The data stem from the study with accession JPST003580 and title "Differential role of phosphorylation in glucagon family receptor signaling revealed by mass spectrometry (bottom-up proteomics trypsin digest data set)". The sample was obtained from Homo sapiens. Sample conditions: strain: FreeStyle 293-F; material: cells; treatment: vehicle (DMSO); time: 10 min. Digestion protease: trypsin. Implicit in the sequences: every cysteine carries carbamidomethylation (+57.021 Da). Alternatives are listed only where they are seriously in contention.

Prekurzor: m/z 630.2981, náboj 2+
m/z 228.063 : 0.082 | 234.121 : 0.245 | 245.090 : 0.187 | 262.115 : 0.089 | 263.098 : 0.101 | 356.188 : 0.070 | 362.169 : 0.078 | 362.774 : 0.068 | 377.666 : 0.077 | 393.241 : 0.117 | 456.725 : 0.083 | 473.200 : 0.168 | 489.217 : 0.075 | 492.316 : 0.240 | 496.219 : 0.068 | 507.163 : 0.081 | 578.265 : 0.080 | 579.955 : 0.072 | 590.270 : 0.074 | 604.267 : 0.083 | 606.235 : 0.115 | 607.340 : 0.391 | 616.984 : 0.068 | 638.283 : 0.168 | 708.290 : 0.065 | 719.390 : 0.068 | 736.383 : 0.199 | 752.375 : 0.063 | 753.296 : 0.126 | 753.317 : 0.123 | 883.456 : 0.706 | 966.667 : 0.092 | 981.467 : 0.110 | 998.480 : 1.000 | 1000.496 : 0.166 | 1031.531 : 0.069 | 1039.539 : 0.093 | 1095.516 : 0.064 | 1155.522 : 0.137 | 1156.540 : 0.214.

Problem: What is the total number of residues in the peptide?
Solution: Residue count: 10.

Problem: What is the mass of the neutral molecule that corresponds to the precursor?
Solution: The m/z less the proton mass (1.00728), all multiplied by 2, is 1258.582 Da.

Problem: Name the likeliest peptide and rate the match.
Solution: NFDFEDVFVK
Certainty: 0.99

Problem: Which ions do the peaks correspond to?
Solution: 234.121: a2; 245.090: b2-NH3; 262.115: b2; 362.169: internal DVF; 492.316: y4; 607.340: y5; 736.383: y6; 883.456: y7; 998.480: y8